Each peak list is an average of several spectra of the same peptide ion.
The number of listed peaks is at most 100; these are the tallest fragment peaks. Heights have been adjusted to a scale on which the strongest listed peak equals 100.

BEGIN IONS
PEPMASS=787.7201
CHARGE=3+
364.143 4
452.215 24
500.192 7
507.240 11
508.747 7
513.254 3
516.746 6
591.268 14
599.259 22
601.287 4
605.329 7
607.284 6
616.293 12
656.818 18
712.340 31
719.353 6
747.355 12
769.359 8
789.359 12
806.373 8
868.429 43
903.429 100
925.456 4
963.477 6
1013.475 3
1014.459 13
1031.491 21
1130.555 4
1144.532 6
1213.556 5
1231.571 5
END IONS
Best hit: PDTGEVIGVFESVQPSDTDLGAK
Conf.: 99%
PTMs: none; Formula: C102H161N25O39; Calculated mass: 2360.1384 Da; Share of listed intensity explained: 80%; Cleavages seen: 11 of 22; Order taken from the database: P1-E5, F10-E11, D17-K23
Peak assignments:
903.429	y9
868.429	b9
712.340	b7
452.215	y9++
599.259	b6
1031.491	y10
1014.459	y10-NH3
789.359	y8-NH3
747.355	y14++
507.240	y10-H2O++
769.359	b8
806.373	y8
500.192	b5
1144.532	b11
719.353	y7
1231.571	b12
1213.556	b12-H2O
1130.555	y11
364.143	internal FES
1013.475	y10-H2O

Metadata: The origin of the sample is Zea mays. Fragmentation was done with CID.